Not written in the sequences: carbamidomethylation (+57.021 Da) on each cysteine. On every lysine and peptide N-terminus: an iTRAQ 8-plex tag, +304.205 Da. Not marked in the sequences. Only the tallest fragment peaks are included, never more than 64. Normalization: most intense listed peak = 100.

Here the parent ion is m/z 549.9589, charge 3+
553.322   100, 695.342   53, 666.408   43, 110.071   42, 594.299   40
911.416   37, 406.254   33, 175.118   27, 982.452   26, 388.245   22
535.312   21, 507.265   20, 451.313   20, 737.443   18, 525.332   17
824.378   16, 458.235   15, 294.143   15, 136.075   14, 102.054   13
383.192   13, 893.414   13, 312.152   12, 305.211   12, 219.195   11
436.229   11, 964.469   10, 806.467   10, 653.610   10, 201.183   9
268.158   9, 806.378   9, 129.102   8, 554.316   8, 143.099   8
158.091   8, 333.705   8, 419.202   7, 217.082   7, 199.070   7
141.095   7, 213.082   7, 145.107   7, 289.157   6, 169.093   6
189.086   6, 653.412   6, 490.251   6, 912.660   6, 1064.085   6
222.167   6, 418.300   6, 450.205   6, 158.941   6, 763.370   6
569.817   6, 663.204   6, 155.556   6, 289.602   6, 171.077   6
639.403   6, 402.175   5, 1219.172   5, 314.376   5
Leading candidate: TFIASETSAFNR
Assignment confidence: 0.99
Other candidates: -
Monoisotopic mass: 1646.8571 Da; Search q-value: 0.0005; Protein match: Glutamine--fructose-6-phosphate aminotransferase [isomerizing] (GFA1, B7G6T5); Protein positions: 179-190
Explained peaks: E immonium = 102.054, y1-17 = 158.091, internal TS-18 = 171.077, y1 = 175.118, internal TS = 189.086, internal SE-18 = 199.070, internal SE = 217.082, y2 = 289.157, cleaved tag = 305.211, b1 = 406.254, y3-17 = 419.202, y3 = 436.229, y4 = 507.265, a2 = 525.332, b2-18 = 535.312, b2 = 553.322, y5 = 594.299, b3 = 666.408, y6 = 695.342, b4 = 737.443, y7-18 = 806.378, b5-18 = 806.467, y7 = 824.378, y8-18 = 893.414, y8 = 911.416, y9 = 982.452

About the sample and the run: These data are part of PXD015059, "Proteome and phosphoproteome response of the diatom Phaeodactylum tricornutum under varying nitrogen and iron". This sample is of Phaeodactylum tricornutum origin. Recorded for this sample: material: cells. The digestion used trypsin. MS instrument: LTQ Orbitrap Velos.